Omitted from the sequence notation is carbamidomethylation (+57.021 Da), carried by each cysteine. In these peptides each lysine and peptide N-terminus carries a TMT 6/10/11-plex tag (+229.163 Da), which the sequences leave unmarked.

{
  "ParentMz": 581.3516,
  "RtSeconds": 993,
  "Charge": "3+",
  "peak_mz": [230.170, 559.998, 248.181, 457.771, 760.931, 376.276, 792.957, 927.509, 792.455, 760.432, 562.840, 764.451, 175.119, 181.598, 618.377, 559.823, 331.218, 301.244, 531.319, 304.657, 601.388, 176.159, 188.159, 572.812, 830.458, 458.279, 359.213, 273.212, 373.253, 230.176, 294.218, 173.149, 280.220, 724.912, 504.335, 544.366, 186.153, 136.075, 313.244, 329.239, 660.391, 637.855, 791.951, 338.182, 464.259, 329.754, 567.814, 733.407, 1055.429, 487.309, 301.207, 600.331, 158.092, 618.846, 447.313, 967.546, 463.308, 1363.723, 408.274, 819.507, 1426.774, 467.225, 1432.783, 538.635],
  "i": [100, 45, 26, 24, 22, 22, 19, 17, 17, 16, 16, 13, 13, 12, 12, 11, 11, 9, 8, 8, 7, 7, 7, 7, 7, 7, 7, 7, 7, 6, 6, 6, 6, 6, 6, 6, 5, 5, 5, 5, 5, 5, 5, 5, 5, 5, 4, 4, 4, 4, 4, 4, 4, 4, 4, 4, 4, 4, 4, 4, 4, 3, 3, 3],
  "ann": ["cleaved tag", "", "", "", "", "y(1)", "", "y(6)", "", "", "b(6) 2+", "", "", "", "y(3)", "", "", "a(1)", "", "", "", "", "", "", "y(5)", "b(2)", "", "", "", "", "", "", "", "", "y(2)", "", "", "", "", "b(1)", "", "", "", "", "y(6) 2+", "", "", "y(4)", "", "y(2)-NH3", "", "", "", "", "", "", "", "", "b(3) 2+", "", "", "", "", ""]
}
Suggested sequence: VEKPPDNQK [0.99]
Mods: only the fixed ones
Monoisotopic mass: 1741.0343 Da
Bonds covered: 8 of 8
Neutral mass: 1741.033 Da

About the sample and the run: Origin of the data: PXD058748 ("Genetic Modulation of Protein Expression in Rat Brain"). The analysed material came from Rattus norvegicus. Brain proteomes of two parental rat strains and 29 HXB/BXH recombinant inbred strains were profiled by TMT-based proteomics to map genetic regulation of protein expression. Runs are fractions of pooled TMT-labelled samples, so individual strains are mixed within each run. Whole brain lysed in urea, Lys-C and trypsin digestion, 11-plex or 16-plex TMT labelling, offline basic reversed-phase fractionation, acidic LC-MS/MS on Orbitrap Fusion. Recorded for this sample: material: whole brain. Digested with trypsin. Peptides were fragmented with HCD and the spectra were recorded on Orbitrap Fusion.